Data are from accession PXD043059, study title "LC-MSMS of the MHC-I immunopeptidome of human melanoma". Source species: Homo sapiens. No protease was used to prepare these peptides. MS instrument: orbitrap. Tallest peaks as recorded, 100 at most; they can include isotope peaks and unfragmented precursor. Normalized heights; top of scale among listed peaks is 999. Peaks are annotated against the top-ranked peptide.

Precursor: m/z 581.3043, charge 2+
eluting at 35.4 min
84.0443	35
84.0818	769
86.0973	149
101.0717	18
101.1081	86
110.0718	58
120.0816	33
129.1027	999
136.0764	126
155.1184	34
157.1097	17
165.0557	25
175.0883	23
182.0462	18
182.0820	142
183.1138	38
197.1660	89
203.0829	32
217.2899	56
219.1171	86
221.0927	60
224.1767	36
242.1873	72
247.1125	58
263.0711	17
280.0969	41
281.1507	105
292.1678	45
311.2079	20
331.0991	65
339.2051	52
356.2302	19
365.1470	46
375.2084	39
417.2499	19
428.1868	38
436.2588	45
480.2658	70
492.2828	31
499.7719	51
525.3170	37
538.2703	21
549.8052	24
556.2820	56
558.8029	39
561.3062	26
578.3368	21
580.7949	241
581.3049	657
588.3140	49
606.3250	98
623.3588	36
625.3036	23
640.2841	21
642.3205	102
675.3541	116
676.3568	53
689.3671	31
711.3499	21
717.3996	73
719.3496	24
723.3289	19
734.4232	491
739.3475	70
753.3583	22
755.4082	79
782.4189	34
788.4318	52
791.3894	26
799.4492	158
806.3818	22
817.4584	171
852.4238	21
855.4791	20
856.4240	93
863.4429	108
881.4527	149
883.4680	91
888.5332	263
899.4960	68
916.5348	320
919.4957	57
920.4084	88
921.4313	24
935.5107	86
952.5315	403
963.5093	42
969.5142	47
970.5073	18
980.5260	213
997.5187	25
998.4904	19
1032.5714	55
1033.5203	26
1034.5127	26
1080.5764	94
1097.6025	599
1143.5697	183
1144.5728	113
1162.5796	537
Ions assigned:
* 84.0818 = Imm-K-NH3
* 86.0973 = Imm-L/I
* 101.1081 = a1
* 136.0764 = Imm-Y
* 182.0820 = y1
* 224.1767 = b2-H2O
* 242.1873 = b2
* 281.1507 = y2
* 339.2051 = b3-NH3
* 356.2302 = b3
* 365.1470 = internal NSY
* 375.2084 = internal KM[+15.9949]V
* 428.1868 = y3
* 492.2828 = y4-CH4SO
* 538.2703 = y4-H2O
* 556.2820 = y4
* 581.3049 = precursor(2+)
* 588.3140 = b5-H2O
* 606.3250 = b5
* 717.3996 = b6-NH3
* 719.3496 = y5
* 734.4232 = b6
* 806.3818 = y6
* 817.4584 = b7-CH4SO
* 856.4240 = y7-CH4SO
* 863.4429 = b7-H2O
* 881.4527 = b7
* 916.5348 = b8-CH4SO
* 952.5315 = a8
* 963.5093 = b8-NH3
* 969.5142 = y8-CH4SO
* 980.5260 = b8
Putative IDs: {"KLNSYKM[+15.9949]VY": "99%"}
Formula: C53H84N12O15S; Monoisotopic mass: 1160.5900 Da; Mass error: +3.5 ppm; Matched intensity: 45%; Bonds covered: 7 of 8; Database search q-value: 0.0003; Species: Homo sapiens; Order taken from the database: K1-L2